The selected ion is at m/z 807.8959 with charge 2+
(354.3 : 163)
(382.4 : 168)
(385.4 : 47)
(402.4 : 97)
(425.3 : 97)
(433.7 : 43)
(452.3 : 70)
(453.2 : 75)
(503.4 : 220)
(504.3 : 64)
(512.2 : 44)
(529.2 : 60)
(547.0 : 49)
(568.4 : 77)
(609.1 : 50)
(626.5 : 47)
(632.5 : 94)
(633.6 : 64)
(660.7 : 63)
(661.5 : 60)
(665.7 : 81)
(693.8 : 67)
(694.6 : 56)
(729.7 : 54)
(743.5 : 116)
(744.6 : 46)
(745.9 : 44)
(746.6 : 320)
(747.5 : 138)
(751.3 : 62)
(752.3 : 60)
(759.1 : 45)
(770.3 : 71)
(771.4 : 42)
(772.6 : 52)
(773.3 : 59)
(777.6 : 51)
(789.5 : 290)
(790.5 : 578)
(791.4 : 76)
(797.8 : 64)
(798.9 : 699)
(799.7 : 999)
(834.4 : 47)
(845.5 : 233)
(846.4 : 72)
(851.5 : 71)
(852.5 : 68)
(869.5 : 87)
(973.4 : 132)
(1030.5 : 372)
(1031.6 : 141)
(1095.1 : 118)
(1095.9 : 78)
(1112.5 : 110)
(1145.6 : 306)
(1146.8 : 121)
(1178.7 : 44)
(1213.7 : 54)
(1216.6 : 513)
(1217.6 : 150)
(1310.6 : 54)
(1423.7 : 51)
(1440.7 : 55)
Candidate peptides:
1. GGNGIADGQVNETNLR: 99%
Molecular formula: C64H107N23O26
Calculated monoisotopic mass: 1613.7758 Da
Precursor error: +0.9 ppm
Neutral mass: 1613.777 Da
Stretches of unproven order: G1-G4, N14-L15
Assigned peaks: 382.4 is b(5)-17, 385.4 is y(3)-17, 402.4 is y(3), 452.3 is b(6)-18, 453.2 is b(6)-17, 503.4 is y(4), 504.3 is y(4) M+1, 568.4 is b(7)-17, 632.5 is y(5), 665.7 is y(12)^2+, 746.6 is y(6), 747.5 is y(6) M+1, 770.3 is b(9), 771.4 is b(9) M+1, 798.9 is p-18^2+, 845.5 is y(7), 846.4 is y(7) M+1, 851.5 is b(10)-18, 869.5 is b(10), 973.4 is y(8), 1030.5 is y(9), 1031.6 is y(9) M+1, 1112.5 is b(12), 1145.6 is y(10), 1146.8 is y(10) M+1, 1213.7 is b(13), 1216.6 is y(11), 1217.6 is y(11) M+1, 1310.6 is b(14)-17, 1423.7 is b(15)-17, 1440.7 is b(15)

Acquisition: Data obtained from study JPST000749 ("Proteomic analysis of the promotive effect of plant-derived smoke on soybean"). The study uses proteomics to examine how plant-derived smoke promotes the growth of soybean. The sample: organism: Glycine max (soybean). Peptides were produced with trypsin as the protease. For these measurements the instrument was LTQ Orbitrap. The fragment scans are low resolution (about ±0.5 m/z).